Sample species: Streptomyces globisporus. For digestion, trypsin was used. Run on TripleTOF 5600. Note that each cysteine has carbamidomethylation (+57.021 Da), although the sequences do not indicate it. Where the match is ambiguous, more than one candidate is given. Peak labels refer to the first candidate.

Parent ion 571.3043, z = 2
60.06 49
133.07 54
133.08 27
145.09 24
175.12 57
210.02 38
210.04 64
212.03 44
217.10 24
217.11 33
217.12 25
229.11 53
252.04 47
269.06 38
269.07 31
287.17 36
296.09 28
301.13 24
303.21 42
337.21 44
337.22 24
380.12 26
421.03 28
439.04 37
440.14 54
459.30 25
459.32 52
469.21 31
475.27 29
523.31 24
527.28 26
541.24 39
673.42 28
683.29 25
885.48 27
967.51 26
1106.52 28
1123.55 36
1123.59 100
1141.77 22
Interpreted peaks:
175.12	y1
459.32	y3
673.42	y5
337.21	y5++
885.48	y7
469.21	b6
683.29	b8
967.51	b10
527.28	y10-NH3++
Candidates:
* AAGGPDVDKRR [strong, 90%]
Modifications: none
Precursor mass error: -5.2 ppm
Intensity explained: 22%
Bonds covered: 4 of 10
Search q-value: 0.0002
Protein match: Large ribosomal subunit protein bL9 (rplI, A0A423V683)
Location: 104-114
Protein's organism: Streptomyces globisporus
Observed mass: 1140.594 Da
Order taken from the database: A1-G4, P5-D6, V7-D8, K9-R10